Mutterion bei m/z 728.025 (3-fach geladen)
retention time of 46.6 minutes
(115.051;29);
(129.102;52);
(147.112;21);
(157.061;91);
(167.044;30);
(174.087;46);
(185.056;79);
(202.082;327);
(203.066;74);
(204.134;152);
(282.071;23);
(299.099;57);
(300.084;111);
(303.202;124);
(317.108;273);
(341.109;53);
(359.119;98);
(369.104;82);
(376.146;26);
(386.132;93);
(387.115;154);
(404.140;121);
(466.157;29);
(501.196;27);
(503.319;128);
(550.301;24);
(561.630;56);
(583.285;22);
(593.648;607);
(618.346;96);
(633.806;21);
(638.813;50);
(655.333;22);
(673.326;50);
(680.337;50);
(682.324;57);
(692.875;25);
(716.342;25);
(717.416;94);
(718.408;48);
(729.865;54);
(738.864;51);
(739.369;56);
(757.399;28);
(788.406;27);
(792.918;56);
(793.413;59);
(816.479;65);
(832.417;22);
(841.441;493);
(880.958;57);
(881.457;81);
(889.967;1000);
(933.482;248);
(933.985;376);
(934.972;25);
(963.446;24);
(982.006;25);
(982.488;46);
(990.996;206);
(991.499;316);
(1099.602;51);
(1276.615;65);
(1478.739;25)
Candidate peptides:
* SNDSPPAEREPGEVVDSLVGK, 99%
Mods: none; Formula: C91H148N26O36; Matched intensity: 75%; Source protein: Spindlin-1 (SPIN1, Q9Y657); Species: Homo sapiens; Precursor neutral mass: 2181.053 Da; Residues whose order the peaks leave open: S1-N2, R9-E10, P11-E13, S17-L18
Marked peaks: 147.112 y(1) | 204.134 y(2) | 303.202 y(3) | 503.319 y(5) | 618.346 y(6) | 717.416 y(7) | 816.479 y(8) | 1099.602 y(11) | 550.301 y(11)^2+ | 692.875 y(13)^2+ | 757.399 y(14)^2+ | 792.918 y(15)^2+ | 841.441 y(16)^2+ | 889.967 y(17)^2+ | 933.482 y(18)^2+ | 990.996 y(19)^2+ | 202.082 b(2) | 317.108 b(3) | 404.140 b(4) | 501.196 b(5) | 129.102 y(1)-18 | 880.958 y(17)-18^2+ | 881.457 y(17)-17^2+ | 982.488 y(19)-17^2+ | 185.056 b(2)-17 | 299.099 b(3)-18 | 300.084 b(3)-17 | 386.132 b(4)-18 | 387.115 b(4)-17 | 174.087 a(2) | 376.146 a(4) | 203.066 int(DS) | 583.285 int(PAERE) | 680.337 int(PPAERE) | 793.413 y(15)^2+ M+1 | 933.985 y(18)^2+ M+1 | 991.499 y(19)^2+ M+1

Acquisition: This sample is of Homo sapiens origin. Fragmentation type: HCD.